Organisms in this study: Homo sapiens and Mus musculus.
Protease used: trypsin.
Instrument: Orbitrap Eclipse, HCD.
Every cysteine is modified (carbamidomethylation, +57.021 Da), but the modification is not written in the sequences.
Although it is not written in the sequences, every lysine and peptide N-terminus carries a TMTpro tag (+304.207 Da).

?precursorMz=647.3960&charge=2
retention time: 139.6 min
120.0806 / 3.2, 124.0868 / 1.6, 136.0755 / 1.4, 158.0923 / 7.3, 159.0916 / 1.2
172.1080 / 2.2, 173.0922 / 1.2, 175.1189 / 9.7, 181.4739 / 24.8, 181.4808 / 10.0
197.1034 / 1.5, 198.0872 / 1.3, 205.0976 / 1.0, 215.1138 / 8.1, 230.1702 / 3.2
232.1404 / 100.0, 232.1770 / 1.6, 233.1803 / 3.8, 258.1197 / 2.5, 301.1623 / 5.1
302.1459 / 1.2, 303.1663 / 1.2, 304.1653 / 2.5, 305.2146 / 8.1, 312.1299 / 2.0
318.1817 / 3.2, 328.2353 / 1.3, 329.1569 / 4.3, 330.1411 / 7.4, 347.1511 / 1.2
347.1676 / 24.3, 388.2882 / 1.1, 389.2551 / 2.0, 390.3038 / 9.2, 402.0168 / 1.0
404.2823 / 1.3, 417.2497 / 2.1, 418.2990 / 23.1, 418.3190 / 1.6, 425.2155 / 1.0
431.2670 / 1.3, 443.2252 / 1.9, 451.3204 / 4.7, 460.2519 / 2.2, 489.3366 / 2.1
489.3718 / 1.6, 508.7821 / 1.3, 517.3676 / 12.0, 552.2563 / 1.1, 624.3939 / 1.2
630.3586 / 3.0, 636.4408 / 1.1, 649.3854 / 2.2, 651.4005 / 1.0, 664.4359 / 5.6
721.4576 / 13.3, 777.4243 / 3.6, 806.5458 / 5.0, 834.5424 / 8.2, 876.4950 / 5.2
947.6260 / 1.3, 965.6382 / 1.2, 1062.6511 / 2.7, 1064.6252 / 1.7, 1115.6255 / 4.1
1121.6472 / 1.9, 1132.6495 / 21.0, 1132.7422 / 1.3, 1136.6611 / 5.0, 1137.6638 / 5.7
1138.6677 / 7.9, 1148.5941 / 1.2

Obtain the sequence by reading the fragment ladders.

The precursor ion at m/z 647.3960 carries charge 2+, so its neutral mass is 1292.777 Da.

y ions, from the C-terminus, starting at water plus a proton (19.018):
y1 175.1189: +156.1011 = R
y2 232.1404: +57.0215 = G
y3 347.1676: +115.0272 = perhaps D
y4 460.2519: +113.0843 = L/I
y6 630.3586: +170.1067 = a gap consistent with A + V, or G + L/I
y7 777.4243: +147.0657 = F
y8 876.4950: +99.0707 = V
Going from the last y ion to the whole peptide (MH+): 417.29 = L/I with the terminal +304.21

b series | from N-terminus | start H+ (1.007):
b1 418.2990: +417.2917 = L/I with the terminal +304.21
b2 517.3676: +99.0686 = V
b3 664.4359: +147.0683 = F
b4 721.4576: +57.0217 = G
b5 834.5424: +113.0848 = L/I
b6 947.6260: +113.0836 = L/I
b7 1062.6511: +115.0251 = perhaps D
From the last b ion to the whole peptide (MH+, less water): 213.12 = a gap consistent with G + R, or N + V

Reading, N- to C-terminus: LVFGLL[115.0251 Da]GR (unresolved stretches are given as masses). Each L may be isoleucine.

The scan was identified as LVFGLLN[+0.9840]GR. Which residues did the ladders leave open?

N[+0.9840] weighs 115.027, for the gap of 115.0251.
Whole peptide: calculated 1292.778 Da, measured 1292.777.

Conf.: 99%
Annotation:
ion	m/z
Imm-F	120.0806
y1-NH3	158.0923
y1	175.1189
int(FG)	205.0976
y2-NH3	215.1138
y2	232.1404
int(VFG)	304.1653
cleaved tag	305.2146
int(FGL)	318.1817
y3-H2O	329.1569
y3-NH3	330.1411
y3	347.1676
a1	390.3038
int(VFGL)	417.2497
b1	418.2990
int(FGLL)	431.2670
y4-NH3	443.2252
y4	460.2519
a2	489.3718
b2	517.3676
y6	630.3586
a3	636.4408
b3	664.4359
b4	721.4576
y7	777.4243
a5	806.5458
b5	834.5424
y8	876.4950
b6	947.6260
b7	1062.6511